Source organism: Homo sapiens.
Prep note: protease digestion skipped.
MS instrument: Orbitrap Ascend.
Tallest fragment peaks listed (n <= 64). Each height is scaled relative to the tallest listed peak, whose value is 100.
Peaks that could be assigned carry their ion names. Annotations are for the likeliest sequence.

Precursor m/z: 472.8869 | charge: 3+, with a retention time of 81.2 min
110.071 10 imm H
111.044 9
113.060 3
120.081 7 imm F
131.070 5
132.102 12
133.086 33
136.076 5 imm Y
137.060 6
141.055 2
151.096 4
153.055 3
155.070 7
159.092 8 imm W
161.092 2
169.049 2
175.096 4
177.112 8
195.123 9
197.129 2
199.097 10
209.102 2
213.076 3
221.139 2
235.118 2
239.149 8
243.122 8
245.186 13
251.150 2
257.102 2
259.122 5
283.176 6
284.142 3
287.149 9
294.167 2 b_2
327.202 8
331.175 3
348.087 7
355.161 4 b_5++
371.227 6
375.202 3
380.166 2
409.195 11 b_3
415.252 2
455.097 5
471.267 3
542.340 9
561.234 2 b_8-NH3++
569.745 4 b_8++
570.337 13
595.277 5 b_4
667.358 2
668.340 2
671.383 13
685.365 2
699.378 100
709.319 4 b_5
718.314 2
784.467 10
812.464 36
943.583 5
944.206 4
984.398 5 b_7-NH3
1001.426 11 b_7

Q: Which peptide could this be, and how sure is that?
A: RHDWNYEHLF
Est. probability: 99%

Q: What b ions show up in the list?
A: b2, b3, b4, b5, b7 and b8.

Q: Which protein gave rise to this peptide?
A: E3 ubiquitin-protein ligase RNF213 (RNF213, Q63HN8), residues 4982 to 4991.